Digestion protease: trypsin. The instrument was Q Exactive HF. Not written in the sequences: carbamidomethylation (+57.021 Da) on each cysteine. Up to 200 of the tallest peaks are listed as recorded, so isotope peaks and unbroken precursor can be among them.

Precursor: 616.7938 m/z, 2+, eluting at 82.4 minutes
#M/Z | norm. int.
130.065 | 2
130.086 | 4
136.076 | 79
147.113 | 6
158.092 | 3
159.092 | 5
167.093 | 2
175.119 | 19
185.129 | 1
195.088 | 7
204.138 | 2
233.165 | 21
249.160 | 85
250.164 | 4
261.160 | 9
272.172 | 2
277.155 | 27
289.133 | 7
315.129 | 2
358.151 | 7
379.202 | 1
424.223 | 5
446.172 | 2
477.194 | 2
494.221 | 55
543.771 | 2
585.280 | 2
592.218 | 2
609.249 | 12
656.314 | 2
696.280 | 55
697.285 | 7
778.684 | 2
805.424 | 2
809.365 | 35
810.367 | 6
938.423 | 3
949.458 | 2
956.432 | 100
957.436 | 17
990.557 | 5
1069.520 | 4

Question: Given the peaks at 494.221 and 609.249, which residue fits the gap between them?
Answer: Gap 115.028: aspartate (D), residue mass 115.027.

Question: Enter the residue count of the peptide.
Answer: The peptide has 10 residues.

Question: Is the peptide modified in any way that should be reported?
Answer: No, there is none to report.

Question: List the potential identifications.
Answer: YIFLSDGMMR (0.99)

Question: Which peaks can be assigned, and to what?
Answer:
m/z 136.08: imm(Y)
m/z 158.09: y1-NH3
m/z 175.12: y1
m/z 233.17: internal-IF-CO
m/z 249.16: a2
m/z 250.16: a2 isotope
m/z 261.16: internal-IF
m/z 277.16: b2
m/z 289.13: y2-NH3
m/z 424.22: b3
m/z 477.19: y4-NH3
m/z 494.22: y4
m/z 592.22: y5-NH3
m/z 609.25: y5
m/z 696.28: y6
m/z 697.29: y6 isotope
m/z 809.37: y7
m/z 810.37: y7 isotope
m/z 938.42: y8-H2O
m/z 956.43: y8
m/z 957.44: y8 isotope
m/z 1069.52: y9

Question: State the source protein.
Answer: 4-alpha-glucanotransferase (KK1_018699, A0A151TAL8), residues 256 to 265.

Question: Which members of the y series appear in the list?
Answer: y1, y4, y5, y6, y7, y8 and y9.

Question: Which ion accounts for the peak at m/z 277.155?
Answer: m/z 277.155 = b2; the first 2 residues (YI), charge 1+.